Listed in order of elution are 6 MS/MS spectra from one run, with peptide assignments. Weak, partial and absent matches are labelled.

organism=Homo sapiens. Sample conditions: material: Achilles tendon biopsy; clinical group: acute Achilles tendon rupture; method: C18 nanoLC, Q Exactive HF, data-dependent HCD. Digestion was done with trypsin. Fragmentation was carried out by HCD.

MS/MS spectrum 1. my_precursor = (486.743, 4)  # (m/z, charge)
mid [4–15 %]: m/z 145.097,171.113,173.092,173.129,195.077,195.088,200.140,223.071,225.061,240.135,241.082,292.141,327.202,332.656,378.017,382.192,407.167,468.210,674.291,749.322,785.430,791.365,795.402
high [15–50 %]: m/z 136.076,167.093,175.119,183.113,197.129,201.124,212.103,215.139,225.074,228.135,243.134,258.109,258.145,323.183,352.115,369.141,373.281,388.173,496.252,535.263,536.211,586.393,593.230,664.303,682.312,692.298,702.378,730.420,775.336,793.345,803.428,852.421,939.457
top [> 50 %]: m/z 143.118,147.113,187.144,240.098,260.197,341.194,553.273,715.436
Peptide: VPGHEDGVTISGLEPDH(+57.02)K
How sure: likely
Fragment assignments: 147.113 = y1, 197.129 = b2, 240.135 = internal GVT-H2O, 258.145 = internal GVT, 292.141 = internal PGH, 323.183 = y2-H2O, 332.656 = y5-H2O^2, 341.194 = y2, 407.167 = internal PDH(+57.02), 535.263 = y4-H2O, 536.211 = internal EPDH(+57.02), 553.273 = y4, 593.230 = internal PGHEDG, 664.303 = y5-H2O, 674.291 = b7-H2O, 682.312 = y5, 692.298 = b7, 791.365 = b8, 795.402 = y6, 852.421 = y7, 939.457 = y8

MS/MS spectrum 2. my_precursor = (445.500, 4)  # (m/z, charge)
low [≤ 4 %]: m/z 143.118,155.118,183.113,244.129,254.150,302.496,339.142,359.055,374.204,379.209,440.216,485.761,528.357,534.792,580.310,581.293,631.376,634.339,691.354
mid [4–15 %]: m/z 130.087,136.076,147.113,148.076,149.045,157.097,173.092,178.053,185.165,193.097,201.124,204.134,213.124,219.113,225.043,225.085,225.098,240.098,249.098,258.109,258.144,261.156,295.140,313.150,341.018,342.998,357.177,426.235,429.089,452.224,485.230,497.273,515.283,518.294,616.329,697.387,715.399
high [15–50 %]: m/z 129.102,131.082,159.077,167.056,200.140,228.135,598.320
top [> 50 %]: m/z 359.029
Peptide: (+57.02)-GLEQLLVGGSHLKENK
How sure: likely
Fragment assignments: 129.102 = y1-H2O, 130.087 = y1-NH3, 131.082 = y2^2, 147.113 = y1, 200.140 = a2, 228.135 = b2, 244.129 = y2-NH3, 261.156 = y2, 339.142 = internal GGSH, 357.177 = b3, 518.294 = y4, 534.792 = y10^2, 580.310 = b5-H2O, 581.293 = b5-NH3, 598.320 = b5, 631.376 = y5

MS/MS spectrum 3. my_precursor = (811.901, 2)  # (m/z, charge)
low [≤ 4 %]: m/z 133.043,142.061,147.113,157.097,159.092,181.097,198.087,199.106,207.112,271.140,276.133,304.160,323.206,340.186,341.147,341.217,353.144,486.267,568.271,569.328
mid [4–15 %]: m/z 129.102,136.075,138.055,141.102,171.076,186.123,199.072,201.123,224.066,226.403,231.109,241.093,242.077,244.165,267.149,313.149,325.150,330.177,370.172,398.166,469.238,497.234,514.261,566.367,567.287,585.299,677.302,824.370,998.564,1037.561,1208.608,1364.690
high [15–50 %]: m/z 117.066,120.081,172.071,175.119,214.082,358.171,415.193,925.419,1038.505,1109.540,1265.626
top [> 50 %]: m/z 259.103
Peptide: (+57.02)-SNVGVALTFNC(+57.02)VER
How sure: toss-up
Fragment assignments: 117.066 = a1, 120.081 = Imm-F, 129.102 = internal VG-CO, 133.043 = Imm-C(cam), 157.097 = internal VG, 175.119 = y1, 231.109 = a2, 241.093 = b2-H2O, 242.077 = b2-NH3, 259.103 = b2, 271.140 = internal NVG, 304.160 = y2, 330.177 = a3, 341.147 = b3-NH3, 341.217 = internal GVAL, 358.171 = b3, 398.166 = b4-NH3, 415.193 = b4, 486.267 = a5, 497.234 = b5-NH3, 514.261 = b5, 567.287 = b6-H2O, 568.271 = b6-NH3, 585.299 = b6, 677.302 = y5, 824.370 = y6, 925.419 = y7, 1038.505 = y8, 1109.540 = y9, 1208.608 = y10, 1265.626 = y11, 1364.690 = y12

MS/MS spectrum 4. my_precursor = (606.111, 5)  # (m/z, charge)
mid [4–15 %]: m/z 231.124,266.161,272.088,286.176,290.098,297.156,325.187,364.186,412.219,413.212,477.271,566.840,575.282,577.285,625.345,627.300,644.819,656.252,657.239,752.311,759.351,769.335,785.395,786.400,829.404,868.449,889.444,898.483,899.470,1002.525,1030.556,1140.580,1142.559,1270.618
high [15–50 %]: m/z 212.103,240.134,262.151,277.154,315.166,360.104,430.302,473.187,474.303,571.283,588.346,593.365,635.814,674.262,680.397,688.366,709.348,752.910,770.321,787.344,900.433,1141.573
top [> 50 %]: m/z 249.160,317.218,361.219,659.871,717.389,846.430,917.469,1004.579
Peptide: KHYLM(+57.02)WGLSSDFWGEKPNLSYIIGK
How sure: long shot
Lower-ranked matches: KHYLMWGLSSD(+57.02)FWGEKPNLSYIIGK - long shot; KH(+57.02)YLMWGLSSDFWGEKPNLSYIIGK - long shot
The peaks do not settle the modification site.
Fragment assignments (top candidate): 266.161 = b2, 272.088 = internal SSD-H2O, 290.098 = internal SSD, 297.156 = internal GEK-H2O, 315.166 = internal GEK, 317.218 = y3, 325.187 = internal PNL, 364.186 = internal LSY, 412.219 = internal GEKP, 430.302 = y4, 477.271 = internal LSYI, 566.840 = y10^2, 575.282 = internal PNLSY, 593.365 = y5, 659.871 = y12^2, 680.397 = y6, 688.366 = internal PNLSYI, 752.910 = y13^2, 1004.579 = y9

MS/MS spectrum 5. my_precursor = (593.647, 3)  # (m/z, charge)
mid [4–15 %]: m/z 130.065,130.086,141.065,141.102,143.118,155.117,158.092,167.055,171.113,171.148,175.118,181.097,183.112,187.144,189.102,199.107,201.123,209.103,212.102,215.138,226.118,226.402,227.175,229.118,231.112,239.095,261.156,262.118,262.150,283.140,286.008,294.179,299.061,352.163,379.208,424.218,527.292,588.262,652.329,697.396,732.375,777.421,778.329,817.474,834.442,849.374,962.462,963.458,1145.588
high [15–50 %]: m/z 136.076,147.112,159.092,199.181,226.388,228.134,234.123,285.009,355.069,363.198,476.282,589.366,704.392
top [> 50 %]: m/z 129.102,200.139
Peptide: (+57.02)-GFGSDKEAILDIITSR
How sure: toss-up
Lower-ranked matches: GFGSDK(+57.02)EAILDIITSR - long shot
The peaks do not settle the modification site.
Fragment assignments (top candidate): 158.092 = y1-NH3, 175.118 = y1, 234.123 = a2, 262.118 = b2, 262.150 = y2, 363.198 = y3, 476.282 = y4, 589.366 = y5, 652.329 = b12^2, 704.392 = y6, 778.329 = b7, 817.474 = y7, 849.374 = b8, 962.462 = b9, 963.458 = b9 isotope

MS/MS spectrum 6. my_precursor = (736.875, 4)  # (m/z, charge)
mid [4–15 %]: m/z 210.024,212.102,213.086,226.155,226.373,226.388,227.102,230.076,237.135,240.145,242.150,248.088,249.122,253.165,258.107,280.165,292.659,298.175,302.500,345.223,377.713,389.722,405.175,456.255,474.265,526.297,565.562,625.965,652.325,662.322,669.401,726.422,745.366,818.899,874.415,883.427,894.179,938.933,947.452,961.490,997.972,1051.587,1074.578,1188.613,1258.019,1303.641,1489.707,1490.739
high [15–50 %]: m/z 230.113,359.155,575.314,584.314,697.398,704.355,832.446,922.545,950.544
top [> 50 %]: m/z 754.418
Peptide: (+57.02)-LREQLGPVTQEFWDNLEKETEGLR
How sure: likely
Lower-ranked matches: LRE(+57.02)QLGPVTQEFWDNLEKETEGLR - long shot
The peaks do not settle the modification site.
Fragment assignments (top candidate): 212.102 = internal TQ-H2O, 230.076 = internal DN, 230.113 = internal TQ, 242.150 = internal QL, 258.107 = internal EQ, 280.165 = internal PVT-H2O, 292.659 = b4^2, 298.175 = internal PVT, 345.223 = y3, 359.155 = internal TQE, 377.713 = b6^2, 405.175 = internal QEF, 456.255 = b3, 474.265 = y4, 526.297 = b9^2, 575.314 = y5, 584.314 = b4, 652.325 = y11^2, 669.401 = a5, 697.398 = b5, 704.355 = y6, 726.422 = a6, 745.366 = y12^2, 754.418 = b6, 818.899 = y13^2, 832.446 = y7, 874.415 = y14-H2O^2, 883.427 = y14^2, 922.545 = a8, 938.933 = y15-NH3^2, 947.452 = y15^2, 950.544 = b8, 961.490 = y8, 997.972 = y16^2, 1051.587 = b9, 1074.578 = y9, 1188.613 = y10, 1303.641 = y11, 1489.707 = y12